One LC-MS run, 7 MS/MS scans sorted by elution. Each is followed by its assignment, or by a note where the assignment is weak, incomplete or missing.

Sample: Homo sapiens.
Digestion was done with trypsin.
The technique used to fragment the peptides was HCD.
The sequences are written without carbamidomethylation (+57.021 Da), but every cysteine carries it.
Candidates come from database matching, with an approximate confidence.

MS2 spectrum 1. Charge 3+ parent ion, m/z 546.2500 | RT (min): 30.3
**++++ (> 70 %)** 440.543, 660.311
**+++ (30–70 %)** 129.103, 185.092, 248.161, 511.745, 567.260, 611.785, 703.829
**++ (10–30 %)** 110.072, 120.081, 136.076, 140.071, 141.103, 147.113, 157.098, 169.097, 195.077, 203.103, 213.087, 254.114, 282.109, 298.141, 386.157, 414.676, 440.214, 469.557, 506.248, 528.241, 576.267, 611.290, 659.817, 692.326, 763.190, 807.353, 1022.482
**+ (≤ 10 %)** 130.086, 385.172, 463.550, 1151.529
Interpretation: ETSPAESKDWEQ[Deamidated]TK 0.99
Stretches of unproven order: E1-T2, S7-K8, E11-Q12
Ion assignments:
| m/z | ion |
|---|---|
| 129.103 | y1-H2O |
| 130.086 | y1-NH3 |
| 141.103 | internal PA-CO |
| 147.113 | y1 |
| 157.098 | internal SP-CO |
| 169.097 | internal PA |
| 185.092 | internal SP |
| 203.103 | a2 |
| 213.087 | b2-H2O |
| 248.161 | y2 |
| 298.141 | internal PAE |
| 385.172 | internal SPAE |
| 440.543 | y11+++ |
| 469.557 | y12+++ |
| 506.248 | y4 |
| 511.745 | y8++ |
| 567.260 | y9-H2O++ |
| 576.267 | y9++ |
| 611.785 | y10++ |
| 660.311 | y11++ |
| 692.326 | y5 |
| 703.829 | y12++ |
| 807.353 | y6 |
| 1022.482 | y8 |
| 1151.529 | y9 |

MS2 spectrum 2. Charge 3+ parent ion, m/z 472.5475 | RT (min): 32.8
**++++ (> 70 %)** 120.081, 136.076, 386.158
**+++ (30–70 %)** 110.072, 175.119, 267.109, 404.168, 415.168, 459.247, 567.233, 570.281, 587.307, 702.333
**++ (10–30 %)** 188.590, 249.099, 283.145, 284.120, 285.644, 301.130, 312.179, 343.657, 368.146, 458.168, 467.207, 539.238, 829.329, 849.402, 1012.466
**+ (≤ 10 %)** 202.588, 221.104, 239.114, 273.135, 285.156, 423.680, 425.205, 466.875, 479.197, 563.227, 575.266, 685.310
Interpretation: HEHYFN[Deamidated]QFHR 0.99
Stretches of unproven order: H1-E2
Ion assignments:
| m/z | ion |
|---|---|
| 110.072 | imm. H |
| 120.081 | imm. F |
| 136.076 | imm. Y |
| 175.119 | y1 |
| 202.588 | b3++ |
| 239.114 | a2 |
| 249.099 | b2-H2O |
| 267.109 | b2 |
| 273.135 | internal HY-CO |
| 284.120 | b4++ |
| 285.644 | y4-NH3++ |
| 301.130 | internal HY |
| 312.179 | y2 |
| 386.158 | b3-H2O |
| 404.168 | b3 |
| 415.168 | b6++ |
| 425.205 | y6++ |
| 459.247 | y3 |
| 466.875 | precursor-NH3+++ |
| 467.207 | precursor-NH3+++ iso1 |
| 479.197 | b7++ |
| 539.238 | a4 |
| 563.227 | internal HYFN[Deamidated] |
| 567.233 | b4 |
| 570.281 | y4-NH3 |
| 575.266 | y8++ |
| 587.307 | y4 |
| 685.310 | y5-NH3 |
| 702.333 | y5 |
| 829.329 | b6 |
| 849.402 | y6 |
| 1012.466 | y7 |

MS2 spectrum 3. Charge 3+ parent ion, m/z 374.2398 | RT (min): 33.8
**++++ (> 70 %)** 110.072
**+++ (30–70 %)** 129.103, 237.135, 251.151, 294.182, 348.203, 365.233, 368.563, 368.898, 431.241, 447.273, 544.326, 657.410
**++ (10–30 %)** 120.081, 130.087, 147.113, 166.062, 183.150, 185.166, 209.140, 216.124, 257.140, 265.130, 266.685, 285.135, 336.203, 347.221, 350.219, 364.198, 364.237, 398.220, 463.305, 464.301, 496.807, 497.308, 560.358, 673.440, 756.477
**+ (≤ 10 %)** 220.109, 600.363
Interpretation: KVHVILHFK 0.99
Stretches of unproven order: none
Ion assignments:
| m/z | ion |
|---|---|
| 110.072 | imm. H |
| 120.081 | imm. F |
| 129.103 | y1-H2O |
| 130.087 | y1-NH3 |
| 147.113 | y1 |
| 209.140 | internal VH-CO |
| 216.124 | y3++ |
| 237.135 | internal VH |
| 251.151 | internal LH |
| 257.140 | internal HF-CO |
| 285.135 | internal HF |
| 294.182 | y2 |
| 336.203 | internal VHV |
| 347.221 | b3-H2O |
| 348.203 | b3-NH3 |
| 350.219 | internal HVI |
| 364.237 | internal ILH |
| 365.233 | b3 |
| 368.563 | precursor-NH3+++ |
| 368.898 | precursor-NH3+++ iso1 |
| 398.220 | internal LHF |
| 431.241 | y3 |
| 447.273 | y7++ |
| 463.305 | internal HVIL |
| 464.301 | b4 |
| 496.807 | y8++ |
| 497.308 | y8++ iso1 |
| 544.326 | y4 |
| 560.358 | b5-NH3 |
| 657.410 | y5 |
| 673.440 | b6-NH3 |
| 756.477 | y6 |

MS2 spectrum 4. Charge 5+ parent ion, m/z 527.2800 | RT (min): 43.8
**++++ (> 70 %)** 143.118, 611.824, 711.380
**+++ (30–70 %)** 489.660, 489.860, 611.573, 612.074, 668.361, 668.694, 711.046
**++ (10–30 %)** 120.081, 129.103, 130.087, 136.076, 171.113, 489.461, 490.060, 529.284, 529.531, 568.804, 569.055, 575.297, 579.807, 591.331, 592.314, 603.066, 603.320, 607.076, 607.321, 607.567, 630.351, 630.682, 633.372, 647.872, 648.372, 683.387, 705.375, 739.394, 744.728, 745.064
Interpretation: GLQTTQN[Deamidated]GRFYAISARFKPFSNK 0.70 or GLQTTQ[Deamidated]NGRFYAISARFKPFSNK 0.10 or GLQ[Deamidated]TTQNGRFYAISARFKPFSNK 0.10
The doubt is over which residue is modified.
Ion assignments (best match):
| m/z | ion |
|---|---|
| 120.081 | imm. F |
| 129.103 | y1-H2O |
| 130.087 | y1-NH3 |
| 136.076 | imm. Y |
| 143.118 | a2 |
| 171.113 | b2 |
| 591.331 | y10++ |
| 592.314 | y5 |
| 630.351 | y16+++ |
| 630.682 | y16+++ iso1 |
| 647.872 | y11++ |
| 648.372 | y11++ iso1 |
| 668.694 | y17+++ |
| 683.387 | y12++ |
| 711.380 | y18+++ |
| 745.064 | y19+++ |

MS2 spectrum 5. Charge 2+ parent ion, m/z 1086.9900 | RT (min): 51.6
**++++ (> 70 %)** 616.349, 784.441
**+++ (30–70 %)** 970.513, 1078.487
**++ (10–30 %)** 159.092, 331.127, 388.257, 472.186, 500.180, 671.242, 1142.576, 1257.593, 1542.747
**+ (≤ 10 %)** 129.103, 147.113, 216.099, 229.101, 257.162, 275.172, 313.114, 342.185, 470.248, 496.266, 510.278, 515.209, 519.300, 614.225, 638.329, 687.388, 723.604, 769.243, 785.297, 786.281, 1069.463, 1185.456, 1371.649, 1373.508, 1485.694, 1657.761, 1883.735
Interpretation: QSDWNGDLDGDWPAPMLQK 0.99
Stretches of unproven order: Q1-S2, W4-N5, D7-L8, G10-D11
Ion assignments:
| m/z | ion |
|---|---|
| 129.103 | y1-H2O |
| 147.113 | y1 |
| 159.092 | imm. W |
| 216.099 | b2 |
| 229.101 | internal PM |
| 257.162 | y2-H2O |
| 275.172 | y2 |
| 313.114 | b3-H2O |
| 331.127 | b3 |
| 342.185 | internal PML |
| 388.257 | y3 |
| 470.248 | internal PMLQ |
| 500.180 | b4-NH3 |
| 510.278 | internal PAPML |
| 519.300 | y4 |
| 614.225 | b5-NH3 |
| 616.349 | y5 |
| 671.242 | b6-NH3 |
| 687.388 | y6 |
| 784.441 | y7 |
| 785.297 | b7-H2O |
| 786.281 | b7-NH3 |
| 970.513 | y8 |
| 1078.487 | precursor-NH3++ |
| 1142.576 | y10 |
| 1185.456 | b11-H2O |
| 1257.593 | y11 |
| 1485.694 | y13 |
| 1542.747 | y14 |

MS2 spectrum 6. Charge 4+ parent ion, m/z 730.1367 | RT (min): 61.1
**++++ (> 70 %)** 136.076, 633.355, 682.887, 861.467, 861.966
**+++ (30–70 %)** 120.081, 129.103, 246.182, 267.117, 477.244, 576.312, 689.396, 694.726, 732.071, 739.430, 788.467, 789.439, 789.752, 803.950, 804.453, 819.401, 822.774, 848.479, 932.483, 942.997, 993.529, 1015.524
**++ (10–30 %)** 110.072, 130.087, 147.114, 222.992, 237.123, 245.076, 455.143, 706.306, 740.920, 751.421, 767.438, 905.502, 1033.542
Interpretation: IPIHNEDITYDELVLMMQRVFRGK 0.90
Stretches of unproven order: I1-D7, L15-G23
Ion assignments:
| m/z | ion |
|---|---|
| 110.072 | imm. H |
| 120.081 | imm. F |
| 129.103 | y1-H2O |
| 130.087 | y1-NH3 |
| 136.076 | imm. Y |
| 147.114 | y1 |
| 245.076 | internal ED |
| 633.355 | y10++ |
| 682.887 | y11++ |
| 739.430 | y12++ |
| 803.950 | y13++ |
| 804.453 | y13++ iso1 |
| 819.401 | b7 |
| 861.467 | y14++ |
| 861.966 | y14++ iso1 |
| 932.483 | b8 |
| 942.997 | y15++ |
| 993.529 | y16++ |
| 1015.524 | b9-H2O |
| 1033.542 | b9 |

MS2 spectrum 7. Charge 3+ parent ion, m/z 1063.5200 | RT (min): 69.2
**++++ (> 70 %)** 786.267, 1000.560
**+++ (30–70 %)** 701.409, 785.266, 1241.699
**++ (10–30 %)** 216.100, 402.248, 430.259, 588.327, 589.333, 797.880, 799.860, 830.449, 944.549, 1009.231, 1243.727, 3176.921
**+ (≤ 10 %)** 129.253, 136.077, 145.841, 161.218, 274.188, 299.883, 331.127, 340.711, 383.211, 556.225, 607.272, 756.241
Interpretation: NTDYLTQYDLSEFEN[Deamidated]IGAIGLELWQVR 0.50 or NTDYLTQ[Deamidated]YDLSEFENIGAIGLELWQVR 0.30 or NTDYLTQYDLSEFENIGAIGLELWQVR via the M+1 peak 0.10
Ion assignments (best match):
| m/z | ion |
|---|---|
| 136.077 | imm. Y |
| 216.100 | b2 |
| 274.188 | y2 |
| 331.127 | b3 |
| 402.248 | y3 |
| 588.327 | y4 |
| 607.272 | b5 |
| 701.409 | y5 |
| 830.449 | y6 |
| 1000.560 | y8 |
| 1241.699 | y11 |